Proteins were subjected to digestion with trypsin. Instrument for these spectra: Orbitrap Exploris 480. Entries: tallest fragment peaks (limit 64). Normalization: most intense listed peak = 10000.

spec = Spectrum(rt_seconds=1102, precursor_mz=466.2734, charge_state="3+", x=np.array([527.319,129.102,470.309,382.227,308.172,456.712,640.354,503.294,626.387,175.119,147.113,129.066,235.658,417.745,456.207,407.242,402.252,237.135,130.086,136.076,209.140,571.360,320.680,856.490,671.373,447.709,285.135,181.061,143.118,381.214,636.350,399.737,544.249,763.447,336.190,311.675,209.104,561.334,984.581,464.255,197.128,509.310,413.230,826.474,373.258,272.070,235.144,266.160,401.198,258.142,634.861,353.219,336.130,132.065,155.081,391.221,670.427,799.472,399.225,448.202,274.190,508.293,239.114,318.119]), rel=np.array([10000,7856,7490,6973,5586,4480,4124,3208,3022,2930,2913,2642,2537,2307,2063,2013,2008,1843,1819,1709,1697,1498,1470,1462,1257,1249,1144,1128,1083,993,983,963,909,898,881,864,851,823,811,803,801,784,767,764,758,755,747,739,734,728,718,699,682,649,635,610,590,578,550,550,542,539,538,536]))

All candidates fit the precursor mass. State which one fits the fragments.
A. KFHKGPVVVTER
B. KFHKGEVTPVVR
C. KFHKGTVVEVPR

B, sequence KFHKGEVTPVVR.

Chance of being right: 99%
Identified fragments: {"y1": 175.12, "y2": 274.19, "y3": 373.26, "y4": 470.31, "y4^2": 235.66, "y5": 571.36, "y6": 670.43, "y7": 799.47, "y8": 856.49, "y9": 984.58, "y10^2": 561.33, "y11^2": 634.86, "b3": 413.23, "b7": 826.47, "b8^2": 464.26}